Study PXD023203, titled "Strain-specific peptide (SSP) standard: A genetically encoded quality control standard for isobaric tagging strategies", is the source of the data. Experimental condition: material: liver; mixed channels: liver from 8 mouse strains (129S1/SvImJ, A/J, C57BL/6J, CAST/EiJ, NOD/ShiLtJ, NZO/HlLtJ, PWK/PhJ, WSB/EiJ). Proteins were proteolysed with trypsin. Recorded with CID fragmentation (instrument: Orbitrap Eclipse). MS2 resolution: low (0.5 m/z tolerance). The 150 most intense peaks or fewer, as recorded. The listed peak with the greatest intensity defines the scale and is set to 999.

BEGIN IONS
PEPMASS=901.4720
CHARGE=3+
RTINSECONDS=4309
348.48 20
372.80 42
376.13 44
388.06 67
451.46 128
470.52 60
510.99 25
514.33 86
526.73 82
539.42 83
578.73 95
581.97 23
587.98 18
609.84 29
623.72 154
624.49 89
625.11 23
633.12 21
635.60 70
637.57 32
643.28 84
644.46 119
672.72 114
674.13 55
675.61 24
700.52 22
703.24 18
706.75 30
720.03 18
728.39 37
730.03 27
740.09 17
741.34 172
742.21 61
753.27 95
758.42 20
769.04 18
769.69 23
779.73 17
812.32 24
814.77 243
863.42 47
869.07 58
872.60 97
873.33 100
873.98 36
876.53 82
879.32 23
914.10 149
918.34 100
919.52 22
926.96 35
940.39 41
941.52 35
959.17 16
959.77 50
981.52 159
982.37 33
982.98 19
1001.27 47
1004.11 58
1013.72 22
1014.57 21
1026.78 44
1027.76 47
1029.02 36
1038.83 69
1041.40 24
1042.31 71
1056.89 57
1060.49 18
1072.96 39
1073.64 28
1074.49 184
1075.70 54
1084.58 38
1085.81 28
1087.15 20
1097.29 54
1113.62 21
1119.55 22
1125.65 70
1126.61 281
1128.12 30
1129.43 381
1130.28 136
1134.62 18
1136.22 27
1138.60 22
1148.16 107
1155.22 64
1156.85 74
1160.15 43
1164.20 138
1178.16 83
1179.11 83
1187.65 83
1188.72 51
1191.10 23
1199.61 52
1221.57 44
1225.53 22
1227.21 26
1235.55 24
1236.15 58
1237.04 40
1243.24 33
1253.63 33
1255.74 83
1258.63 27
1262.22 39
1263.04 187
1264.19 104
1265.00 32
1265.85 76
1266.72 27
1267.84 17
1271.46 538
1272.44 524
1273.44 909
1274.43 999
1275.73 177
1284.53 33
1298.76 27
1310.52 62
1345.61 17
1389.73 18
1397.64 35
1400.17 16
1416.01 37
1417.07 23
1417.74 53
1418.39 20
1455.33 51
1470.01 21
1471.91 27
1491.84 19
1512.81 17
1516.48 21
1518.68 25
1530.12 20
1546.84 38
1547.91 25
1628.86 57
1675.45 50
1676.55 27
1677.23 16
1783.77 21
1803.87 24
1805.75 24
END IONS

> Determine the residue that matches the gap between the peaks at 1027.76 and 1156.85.
The two peaks differ by 129.09; this matches glutamate (E), residue mass 129.04.

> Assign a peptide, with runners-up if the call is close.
{"(tmtpro)-AYSDMSDLTEEESGK(tmtpro)K(tmtpro)": 0.99}

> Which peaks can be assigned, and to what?
451.46 (y1) | 514.33 (y4^2) | 539.42 (b2) | 741.34 (b4) | 742.21 (b4 iso1) | 872.60 (y10^2 or b5) | 981.52 (y12^2) | 1027.76 (y4) | 1074.49 (b7) | 1126.61 (b15^2) | 1156.85 (y5) | 1164.20 (y15^2) | 1187.65 (b8) | 1188.72 (b8 iso1) | 1417.74 (b10) | 1546.84 (b11) | 1547.91 (b11 iso1) | 1628.86 (y9)

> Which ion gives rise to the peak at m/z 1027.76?
m/z 1027.76 is due to y4, that is, the last 4 residues (SGKK), charge 1+.

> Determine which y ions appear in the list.
y1, y4, y5, y9, y12 and y15.